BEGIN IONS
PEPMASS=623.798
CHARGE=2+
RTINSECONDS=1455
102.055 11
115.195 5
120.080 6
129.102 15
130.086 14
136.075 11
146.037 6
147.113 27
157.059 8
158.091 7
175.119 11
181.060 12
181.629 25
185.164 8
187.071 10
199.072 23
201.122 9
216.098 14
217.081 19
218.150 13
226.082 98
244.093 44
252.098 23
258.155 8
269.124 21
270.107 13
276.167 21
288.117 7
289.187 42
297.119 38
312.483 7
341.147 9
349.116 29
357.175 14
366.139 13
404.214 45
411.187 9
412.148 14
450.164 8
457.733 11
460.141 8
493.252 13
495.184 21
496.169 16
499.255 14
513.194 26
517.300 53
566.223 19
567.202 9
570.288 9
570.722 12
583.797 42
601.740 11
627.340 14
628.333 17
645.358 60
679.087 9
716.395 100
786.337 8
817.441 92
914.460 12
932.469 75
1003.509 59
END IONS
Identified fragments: 147.113 is y(1) +K, 218.150 is y(2) +A, 289.187 is y(3) +A, 404.214 is y(4) +D, 517.300 is y(5) +L, 645.358 is y(6) +Q, 716.395 is y(7) +A, 817.441 is y(8) +T, 932.469 is y(9) +D, 1003.509 is y(10) +A, 244.093 is b(2) +EN, 129.102 is y(1)-H2O, 130.086 is y(1)-NH3, 201.122 is y(2)-NH3, 627.340 is y(6)-H2O, 628.333 is y(6)-NH3, 914.460 is y(9)-H2O, 457.733 is y(9)-H2O 2+, 493.252 is y(10)-H2O 2+, 226.082 is b(2)-H2O, 297.119 is b(3)-H2O, 412.148 is b(4)-H2O, 513.194 is b(5)-H2O, 102.055 is a(1), 216.098 is a(2), 187.071 is internal AD, 199.072 is internal DT-H2O, 217.081 is internal DT, 270.107 is internal ADT-H2O, 288.117 is internal ADT, 357.175 is internal QLD
Sequence: ENADTAQLDAAK
Estimated confidence: firm, 99%
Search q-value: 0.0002
Neutral mass: 1245.581 Da

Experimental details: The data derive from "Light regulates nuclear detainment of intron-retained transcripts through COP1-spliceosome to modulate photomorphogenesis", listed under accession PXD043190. The biological source of the sample is Arabidopsis thaliana. The study asks how light and the E3 ligase COP1 control intron retention and nuclear detainment of intron-retained transcripts through the spliceosome during Arabidopsis seedling photomorphogenesis. For this proteomics part, tagged dominant cop1-6 suppressor proteins (DCS1–DCS6) were immunoprecipitated from overexpression lines, and co-purified proteins were identified to define the DCS interactomes and their links to the spliceosome. Sample details: genotype: DCS3 overexpression (HA tag); treatment: immunoprecipitation bait DCS3 (HA tag). Peptides were produced with trypsin as the protease. Run on Orbitrap Fusion, fragmented with HCD.